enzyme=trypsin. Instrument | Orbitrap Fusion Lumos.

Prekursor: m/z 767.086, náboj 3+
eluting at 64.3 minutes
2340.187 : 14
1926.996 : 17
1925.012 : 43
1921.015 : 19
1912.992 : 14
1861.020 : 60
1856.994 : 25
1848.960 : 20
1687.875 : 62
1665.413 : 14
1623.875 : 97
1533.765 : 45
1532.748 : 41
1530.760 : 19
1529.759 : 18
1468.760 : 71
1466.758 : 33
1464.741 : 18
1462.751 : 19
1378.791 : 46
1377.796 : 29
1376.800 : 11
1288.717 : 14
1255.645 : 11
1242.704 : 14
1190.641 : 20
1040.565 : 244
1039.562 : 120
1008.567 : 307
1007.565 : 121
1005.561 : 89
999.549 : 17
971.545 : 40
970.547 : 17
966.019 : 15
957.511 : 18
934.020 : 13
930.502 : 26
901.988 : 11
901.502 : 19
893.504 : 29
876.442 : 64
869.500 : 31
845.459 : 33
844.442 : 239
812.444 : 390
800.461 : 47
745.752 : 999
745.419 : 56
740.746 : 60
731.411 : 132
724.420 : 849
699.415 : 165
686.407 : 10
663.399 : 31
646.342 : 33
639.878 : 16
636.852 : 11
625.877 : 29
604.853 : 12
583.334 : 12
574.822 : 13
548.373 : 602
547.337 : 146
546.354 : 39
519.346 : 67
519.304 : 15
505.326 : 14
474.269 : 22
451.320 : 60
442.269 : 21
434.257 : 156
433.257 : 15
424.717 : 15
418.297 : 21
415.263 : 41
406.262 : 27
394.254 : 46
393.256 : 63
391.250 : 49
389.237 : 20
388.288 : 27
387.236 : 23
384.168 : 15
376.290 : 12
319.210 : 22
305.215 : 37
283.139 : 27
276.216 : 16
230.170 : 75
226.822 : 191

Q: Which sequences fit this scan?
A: {"[TMTpro]-EIPM[Oxidation]RPGQLFM[Oxidation]DPK[TMTpro]": "99%"}

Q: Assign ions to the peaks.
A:
451.320: y1
548.373: y2
663.399: y3
957.511: y5
434.257: b1
547.337: b2
474.269: b5++
745.419: b10++
876.442: b12++
893.504: y5-CH4SO
1288.717: y9-CH4SO
930.502: b5-NH3
1687.875: b12-CH4SO
406.262: a1
519.346: a2
745.752: p-CH4SO+++
305.215: intact tag

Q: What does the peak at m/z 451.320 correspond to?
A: The ion y1 accounts for m/z 451.320: the last residue (K), charge 1+.

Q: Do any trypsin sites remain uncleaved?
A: No missed cleavages.

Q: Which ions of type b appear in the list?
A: b1, b2, b5, b10 and b12.

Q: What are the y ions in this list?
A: y1, y2, y3 and y5.